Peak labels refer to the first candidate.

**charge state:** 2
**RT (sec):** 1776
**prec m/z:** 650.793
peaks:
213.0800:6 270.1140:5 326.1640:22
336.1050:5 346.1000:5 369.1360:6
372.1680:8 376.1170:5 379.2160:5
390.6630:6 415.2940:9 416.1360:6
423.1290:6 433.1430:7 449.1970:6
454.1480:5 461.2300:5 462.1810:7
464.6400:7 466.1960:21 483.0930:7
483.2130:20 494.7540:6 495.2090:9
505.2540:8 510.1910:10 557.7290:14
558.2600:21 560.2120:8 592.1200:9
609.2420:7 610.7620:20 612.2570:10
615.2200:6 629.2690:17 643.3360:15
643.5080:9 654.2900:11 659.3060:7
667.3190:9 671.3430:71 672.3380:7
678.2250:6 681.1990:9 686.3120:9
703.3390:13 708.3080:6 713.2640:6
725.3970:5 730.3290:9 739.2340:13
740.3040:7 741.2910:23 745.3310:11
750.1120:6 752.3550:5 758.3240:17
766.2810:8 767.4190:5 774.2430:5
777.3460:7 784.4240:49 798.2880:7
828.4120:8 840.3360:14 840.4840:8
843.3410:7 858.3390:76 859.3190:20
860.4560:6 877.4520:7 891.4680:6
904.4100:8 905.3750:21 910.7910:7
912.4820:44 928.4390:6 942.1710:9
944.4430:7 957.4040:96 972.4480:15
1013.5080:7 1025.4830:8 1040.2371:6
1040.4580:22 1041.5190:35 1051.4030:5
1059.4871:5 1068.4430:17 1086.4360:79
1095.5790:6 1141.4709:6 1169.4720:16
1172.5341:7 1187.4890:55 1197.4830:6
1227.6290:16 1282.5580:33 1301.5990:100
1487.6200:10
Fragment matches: 466.20 y3 +HFY | 629.27 y4 +Y | 372.17 y5++ +N | 858.34 y6 +D | 957.40 y7 +V | 1086.44 y8 +E | 1187.49 y9 +T | 558.26 b5 | 672.34 b6 +N | 972.45 b8 +YH | 840.34 y6-H2O | 1068.44 y8-H2O | 1169.47 y9-H2O | 326.16 b3-H2O | 654.29 b6-H2O | 944.44 a8
Interpretation: LTEVDNYHFY, very strong, 99%
Modified residues: none
Cleavages seen: 8 of 9
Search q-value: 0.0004
Protein match: Nuclear factor erythroid 2-related factor 2 (NFE2L2, Q16236)
Position in protein: 220-229
Organism: Homo sapiens
Precursor neutral mass: 1299.571 Da

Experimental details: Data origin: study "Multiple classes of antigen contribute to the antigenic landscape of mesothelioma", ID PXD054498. Derived from Homo sapiens. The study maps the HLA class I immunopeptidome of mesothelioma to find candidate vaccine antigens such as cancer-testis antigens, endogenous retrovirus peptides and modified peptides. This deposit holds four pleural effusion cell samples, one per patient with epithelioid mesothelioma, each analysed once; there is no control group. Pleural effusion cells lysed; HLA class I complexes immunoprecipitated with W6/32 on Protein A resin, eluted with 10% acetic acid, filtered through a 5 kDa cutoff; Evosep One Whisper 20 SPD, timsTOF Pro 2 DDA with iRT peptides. Experimental condition: material: pleural effusion cells; clinical group: epithelioid malignant pleural mesothelioma; extract: HLA class I peptides (W6/32 immunoprecipitation). Prep note: protease digestion skipped. The mass spectrometer used for acquisition was Bruker Daltonics timsTOF series.